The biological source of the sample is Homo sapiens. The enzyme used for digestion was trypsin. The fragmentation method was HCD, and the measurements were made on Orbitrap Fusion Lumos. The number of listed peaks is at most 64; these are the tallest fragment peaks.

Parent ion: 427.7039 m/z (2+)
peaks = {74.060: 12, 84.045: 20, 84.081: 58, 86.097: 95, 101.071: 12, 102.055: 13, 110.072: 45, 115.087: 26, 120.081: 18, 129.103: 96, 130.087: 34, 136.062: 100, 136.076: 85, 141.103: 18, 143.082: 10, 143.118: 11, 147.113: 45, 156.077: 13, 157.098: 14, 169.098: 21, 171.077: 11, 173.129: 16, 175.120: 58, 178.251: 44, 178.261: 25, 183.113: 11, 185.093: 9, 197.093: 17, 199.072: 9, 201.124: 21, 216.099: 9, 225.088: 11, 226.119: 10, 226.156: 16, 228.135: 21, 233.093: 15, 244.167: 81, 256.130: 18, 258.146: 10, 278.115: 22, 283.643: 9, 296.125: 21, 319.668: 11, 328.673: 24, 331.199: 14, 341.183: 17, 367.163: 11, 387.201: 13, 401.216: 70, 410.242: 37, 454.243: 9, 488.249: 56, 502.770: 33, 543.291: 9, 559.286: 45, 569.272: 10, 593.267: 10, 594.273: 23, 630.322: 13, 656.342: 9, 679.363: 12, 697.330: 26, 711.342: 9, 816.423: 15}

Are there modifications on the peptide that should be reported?
Yes, the following: cyclisation to pyroglutamate on the N-terminus.

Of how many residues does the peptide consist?
The peptide has 8 residues.

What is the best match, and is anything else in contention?
  [Gln->pyro-Glu]-QSPASPER, 99%

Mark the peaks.
a1 (84.045); imm. Q (101.071); imm. E (102.055); a2 (171.077); y1 (175.120); b2 (199.072); internal SPA (256.130); b3-H2O (278.115); b3 (296.125); y6-H2O 2+ (319.668); y6 2+ (328.673); b4 (367.163); y3 (401.216); y4 (488.249); y5 (559.286); y6 (656.342)

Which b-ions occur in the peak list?
b2, b3 and b4.

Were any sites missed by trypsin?
None.

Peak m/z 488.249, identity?
The identity of the m/z 488.249 peak is y4: the last 4 residues (SPER), charge 1+.